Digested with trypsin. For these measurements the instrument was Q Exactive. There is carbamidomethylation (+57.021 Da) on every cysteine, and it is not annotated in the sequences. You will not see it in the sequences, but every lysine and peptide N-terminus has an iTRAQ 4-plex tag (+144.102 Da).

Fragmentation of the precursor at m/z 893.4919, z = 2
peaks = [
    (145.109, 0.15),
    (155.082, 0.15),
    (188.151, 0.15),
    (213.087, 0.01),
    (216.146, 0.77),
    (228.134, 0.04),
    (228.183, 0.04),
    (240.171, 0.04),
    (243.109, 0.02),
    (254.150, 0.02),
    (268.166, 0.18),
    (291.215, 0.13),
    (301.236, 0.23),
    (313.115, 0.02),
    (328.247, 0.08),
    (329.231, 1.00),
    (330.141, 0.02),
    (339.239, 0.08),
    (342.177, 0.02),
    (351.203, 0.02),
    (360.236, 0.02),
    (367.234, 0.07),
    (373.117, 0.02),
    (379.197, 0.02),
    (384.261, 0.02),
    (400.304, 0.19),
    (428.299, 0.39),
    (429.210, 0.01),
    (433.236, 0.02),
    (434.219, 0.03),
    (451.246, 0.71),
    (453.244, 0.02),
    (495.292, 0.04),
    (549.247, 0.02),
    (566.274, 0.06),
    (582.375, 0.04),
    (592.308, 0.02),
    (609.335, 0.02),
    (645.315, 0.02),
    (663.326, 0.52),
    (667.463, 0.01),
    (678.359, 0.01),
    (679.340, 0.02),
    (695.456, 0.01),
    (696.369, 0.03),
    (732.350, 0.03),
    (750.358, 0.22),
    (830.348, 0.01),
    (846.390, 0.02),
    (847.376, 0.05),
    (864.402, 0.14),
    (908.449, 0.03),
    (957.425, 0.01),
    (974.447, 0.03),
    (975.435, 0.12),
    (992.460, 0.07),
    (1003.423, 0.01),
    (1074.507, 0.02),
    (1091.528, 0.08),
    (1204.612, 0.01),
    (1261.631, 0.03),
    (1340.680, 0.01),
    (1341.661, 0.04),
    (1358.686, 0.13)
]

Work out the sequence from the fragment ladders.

Precursor at m/z 893.4919 and 2+, hence neutral mass 1784.969 Da.

Series: y; read from: C-terminus; start: water plus a proton (19.018):
y1 291.215: +272.197 = K(+144.10)
y2 451.246: +160.031 = C(+57.02)
y3 566.274: +115.028 = D
y4 663.326: +97.052 = P
y5 750.358: +87.032 = S
y6 864.402: +114.044 = N
y7 992.460: +128.058 = Q
y8 1091.528: +99.068 = V
y9 1204.612: +113.084 = L/I
y10 1261.631: +57.019 = G
y11 1358.686: +97.055 = P
Subtracting the last y ion from MH+: 427.29 = residues left unassigned

The b-ion series, read from the N-terminus, with a start of 1.007 (one proton):
b1 216.146: +215.139 = A with the terminal +144.10
b2 329.231: +113.085 = L/I
b3 428.299: +99.068 = V
b5 582.375: +154.076 = a gap that could be G + P
b6 695.456: +113.081 = L/I

The peptide in the match is AIVPGIVQNSPDCK, at 1784.970 Da by calculation. The steps do not tell L from I, so the letters chosen there are not shown by the ladders.

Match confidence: 0.99
Labelled peaks:
mz,ion
291.215,y1 +K
451.246,y2 +C
566.274,y3 +D
663.326,y4 +P
750.358,y5 +S
864.402,y6 +N
992.460,y7 +Q
1091.528,y8 +V
1204.612,y9 +I
1261.631,y10 +G
1358.686,y11 +P
216.146,b1 +A
329.231,b2 +I
428.299,b3 +V
582.375,b5 +PG
695.456,b6 +I
433.236,y2-H2O
434.219,y2-NH3
549.247,y3-NH3
645.315,y4-H2O
732.350,y5-H2O
846.390,y6-H2O
847.376,y6-NH3
974.447,y7-H2O
975.435,y7-NH3
1074.507,y8-NH3
1340.680,y11-H2O
1341.661,y11-NH3
188.151,a1
301.236,a2
400.304,a3
667.463,a6
155.082,internal PG
213.087,internal PD
228.134,internal VQ
243.109,internal QN
254.150,internal VPG
268.166,internal PGI
330.141,internal QNS
342.177,internal VQN
367.234,internal IVPG
373.117,internal PDC
429.210,internal VQNS
495.292,internal PGIVQ
609.335,internal PGIVQN
145.109,whole tag